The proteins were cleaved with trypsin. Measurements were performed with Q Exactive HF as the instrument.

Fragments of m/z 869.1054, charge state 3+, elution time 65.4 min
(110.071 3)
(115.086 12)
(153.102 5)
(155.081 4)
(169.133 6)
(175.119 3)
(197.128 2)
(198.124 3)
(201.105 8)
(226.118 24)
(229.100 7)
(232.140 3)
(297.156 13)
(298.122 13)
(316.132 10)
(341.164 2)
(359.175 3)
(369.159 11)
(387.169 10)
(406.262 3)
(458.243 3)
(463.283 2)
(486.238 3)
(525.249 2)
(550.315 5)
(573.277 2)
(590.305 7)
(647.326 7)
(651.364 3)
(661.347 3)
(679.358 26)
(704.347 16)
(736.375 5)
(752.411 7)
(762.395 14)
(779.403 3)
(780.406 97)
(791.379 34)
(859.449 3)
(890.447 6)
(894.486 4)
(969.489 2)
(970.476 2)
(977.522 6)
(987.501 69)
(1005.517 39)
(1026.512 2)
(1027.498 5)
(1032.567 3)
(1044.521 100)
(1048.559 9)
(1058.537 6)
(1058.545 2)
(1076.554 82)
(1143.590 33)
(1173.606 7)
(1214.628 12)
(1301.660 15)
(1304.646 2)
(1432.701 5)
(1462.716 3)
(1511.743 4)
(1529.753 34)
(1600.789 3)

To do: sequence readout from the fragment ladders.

In neutral form, the 3+ precursor at m/z 869.1054 has a mass of 2604.294 Da.

From a start of water plus a proton (19.018), the y ions read from the C-terminal end:
y1 175.119: +156.101 = R
y2 232.140: +57.021 = G
y ion 590.305: +358.165 = unidentified residues
y ion 647.326: +57.021 = G
y ion 704.347: +57.021 = G
y ion 791.379: +87.032 = S
y ion 890.447: +99.068 = V
y ion 987.501: +97.054 = P
y ion 1044.521: +57.020 = G
y ion 1143.590: +99.069 = V
y ion 1214.628: +71.038 = A
y ion 1301.660: +87.032 = S
y ion 1432.701: +131.041 = M
y ion 1529.753: +97.052 = P
y ion 1600.789: +71.036 = A
From the end of the y ladder to the whole peptide (MH+): 1004.51 = unidentified residues

b fragments, read from the N-terminus, starting with one proton (1.007):
b1 406.262: +405.255 = T with the terminal +304.21
b2 463.283: +57.021 = G
b3 550.315: +87.032 = S
b4 679.358: +129.043 = E
b5 780.406: +101.048 = T
b7 1005.517: +225.111 = possibly P + Q
b8 1076.554: +71.037 = A
b9 1173.606: +97.052 = P
b10 1304.646: +131.040 = M
b12 1462.716: +158.070 = possibly A + S, or G + T

Reading, N- to C-terminus: (+304.21)-TGSET<225.111>APMSAVGPVSGG<358.165>GR (unresolved stretches are given as masses).

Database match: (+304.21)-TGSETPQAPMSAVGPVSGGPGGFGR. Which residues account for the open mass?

225.111: PQ, 225.111 by calculation
358.165: PGGF, 358.164 by calculation
Calculated mass 2604.293 Da; observed 2604.294 Da.

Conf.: very high
What each peak is: 175.119 -> y1 | 232.140 -> y2 | 590.305 -> y6 | 647.326 -> y7 | 704.347 -> y8 | 791.379 -> y9 | 890.447 -> y10 | 987.501 -> y11 | 1044.521 -> y12 | 1143.590 -> y13 | 1214.628 -> y14 | 1301.660 -> y15 | 1432.701 -> y16 | 1529.753 -> y17 | 1600.789 -> y18 | 406.262 -> b1 | 463.283 -> b2 | 550.315 -> b3 | 679.358 -> b4 | 780.406 -> b5 | 1005.517 -> b7 | 1076.554 -> b8 | 1173.606 -> b9 | 1304.646 -> b10 | 1462.716 -> b12 | 573.277 -> y6-NH3 | 969.489 -> y11-H2O | 970.476 -> y11-NH3 | 1026.512 -> y12-H2O | 1027.498 -> y12-NH3 | 1511.743 -> y17-H2O | 661.347 -> b4-H2O | 762.395 -> b5-H2O | 859.449 -> b6-H2O | 1058.545 -> b8-H2O | 651.364 -> a4 | 752.411 -> a5 | 977.522 -> a7 | 1048.559 -> a8 | 155.081 -> internal GP | 169.133 -> internal PV-CO | 197.128 -> internal PV | 198.124 -> internal PQ-CO | 201.105 -> internal PM-CO | 226.118 -> internal PQ | 229.100 -> internal PM | 297.156 -> internal PQA | 298.122 -> internal PMS-H2O | 316.132 -> internal PMS | 387.169 -> internal APMS | 486.238 -> internal PMSAV | 525.249 -> internal PQAPM